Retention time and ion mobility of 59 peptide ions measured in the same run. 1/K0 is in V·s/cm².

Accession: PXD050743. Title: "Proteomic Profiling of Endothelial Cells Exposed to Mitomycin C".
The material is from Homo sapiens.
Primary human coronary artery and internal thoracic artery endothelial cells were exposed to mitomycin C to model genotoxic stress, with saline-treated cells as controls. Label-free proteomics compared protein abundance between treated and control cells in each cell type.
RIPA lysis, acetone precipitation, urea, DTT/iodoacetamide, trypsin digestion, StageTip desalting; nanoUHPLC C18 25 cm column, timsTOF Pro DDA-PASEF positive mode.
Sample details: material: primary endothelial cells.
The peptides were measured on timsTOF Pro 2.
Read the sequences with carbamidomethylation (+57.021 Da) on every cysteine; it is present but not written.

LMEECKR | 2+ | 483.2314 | 6.4 min | 0.830
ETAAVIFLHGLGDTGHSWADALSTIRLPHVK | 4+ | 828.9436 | 60.1 min | 1.039
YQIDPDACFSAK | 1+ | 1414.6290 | 27.0 min | 1.540
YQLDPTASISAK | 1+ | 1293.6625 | 25.7 min | 1.540
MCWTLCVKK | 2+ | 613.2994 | 26.8 min | 0.910
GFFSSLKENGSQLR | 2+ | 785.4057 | 29.3 min | 1.065
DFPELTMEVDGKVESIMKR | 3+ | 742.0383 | 52.6 min | 0.958
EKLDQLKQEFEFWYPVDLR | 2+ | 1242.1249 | 56.8 min | 1.262
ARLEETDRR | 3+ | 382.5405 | 5.8 min | 0.698
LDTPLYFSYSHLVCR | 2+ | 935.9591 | 47.9 min | 1.190
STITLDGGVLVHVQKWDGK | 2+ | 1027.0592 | 40.4 min | 1.258
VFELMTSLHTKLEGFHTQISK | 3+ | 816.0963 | 47.6 min | 1.032
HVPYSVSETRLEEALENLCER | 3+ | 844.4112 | 46.7 min | 0.969
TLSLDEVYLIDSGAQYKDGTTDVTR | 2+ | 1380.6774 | 48.5 min | 1.340
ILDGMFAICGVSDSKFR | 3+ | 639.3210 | 49.8 min | 0.907
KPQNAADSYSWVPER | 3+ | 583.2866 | 21.8 min | 0.827
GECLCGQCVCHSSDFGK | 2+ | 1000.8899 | 14.9 min | 1.140
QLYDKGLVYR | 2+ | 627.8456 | 19.8 min | 0.934
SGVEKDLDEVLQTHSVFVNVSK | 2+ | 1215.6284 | 47.9 min | 1.264
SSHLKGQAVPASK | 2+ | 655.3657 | 6.3 min | 0.939
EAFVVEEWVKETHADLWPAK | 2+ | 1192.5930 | 55.7 min | 1.335
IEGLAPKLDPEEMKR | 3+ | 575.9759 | 26.1 min | 0.859
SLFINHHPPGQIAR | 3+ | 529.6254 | 18.3 min | 0.861
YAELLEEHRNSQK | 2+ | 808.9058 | 12.0 min | 1.055
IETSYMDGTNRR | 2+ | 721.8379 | 11.3 min | 0.973
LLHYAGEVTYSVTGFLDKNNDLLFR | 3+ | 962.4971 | 56.8 min | 1.038
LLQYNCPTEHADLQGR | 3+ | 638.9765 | 20.3 min | 0.842
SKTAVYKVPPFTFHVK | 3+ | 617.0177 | 30.9 min | 0.886
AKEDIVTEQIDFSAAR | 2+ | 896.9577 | 31.1 min | 1.069
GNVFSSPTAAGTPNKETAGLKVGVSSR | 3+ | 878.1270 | 26.1 min | 1.097
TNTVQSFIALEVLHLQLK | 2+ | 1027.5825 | 61.0 min | 1.280
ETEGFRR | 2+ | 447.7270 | 6.6 min | 0.782
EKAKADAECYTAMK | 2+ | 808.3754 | 8.9 min | 1.013
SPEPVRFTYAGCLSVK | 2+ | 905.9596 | 33.5 min | 1.096
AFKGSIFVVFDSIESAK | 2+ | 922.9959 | 57.3 min | 1.145
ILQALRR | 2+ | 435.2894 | 12.5 min | 0.790
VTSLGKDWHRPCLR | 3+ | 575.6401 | 16.9 min | 0.840
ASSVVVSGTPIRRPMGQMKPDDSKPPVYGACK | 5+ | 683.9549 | 22.8 min | 0.970
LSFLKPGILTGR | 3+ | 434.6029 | 41.2 min | 0.721
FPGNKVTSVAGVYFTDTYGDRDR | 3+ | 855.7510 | 37.7 min | 1.065
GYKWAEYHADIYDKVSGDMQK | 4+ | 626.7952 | 29.7 min | 0.868
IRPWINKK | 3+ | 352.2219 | 10.6 min | 0.670
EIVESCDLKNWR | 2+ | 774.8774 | 23.8 min | 1.056
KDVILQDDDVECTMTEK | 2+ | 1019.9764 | 41.3 min | 1.142
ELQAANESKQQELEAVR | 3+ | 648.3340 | 15.7 min | 0.896
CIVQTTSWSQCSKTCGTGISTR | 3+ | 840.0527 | 23.2 min | 0.927
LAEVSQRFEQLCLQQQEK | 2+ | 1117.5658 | 31.3 min | 1.233
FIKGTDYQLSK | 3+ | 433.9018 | 16.5 min | 0.709
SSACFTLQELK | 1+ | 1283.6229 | 32.4 min | 1.541
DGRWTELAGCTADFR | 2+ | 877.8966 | 33.9 min | 1.060
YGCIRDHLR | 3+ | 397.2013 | 9.7 min | 0.687
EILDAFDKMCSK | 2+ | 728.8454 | 34.5 min | 1.008
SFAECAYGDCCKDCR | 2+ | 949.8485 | 12.3 min | 1.111
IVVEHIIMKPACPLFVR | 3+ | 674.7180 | 43.6 min | 0.910
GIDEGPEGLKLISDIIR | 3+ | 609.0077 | 57.4 min | 0.806
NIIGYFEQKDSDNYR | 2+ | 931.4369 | 33.4 min | 1.124
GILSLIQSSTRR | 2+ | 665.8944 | 39.2 min | 0.991
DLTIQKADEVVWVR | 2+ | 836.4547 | 40.8 min | 1.038
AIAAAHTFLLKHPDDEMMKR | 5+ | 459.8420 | 23.7 min | 0.767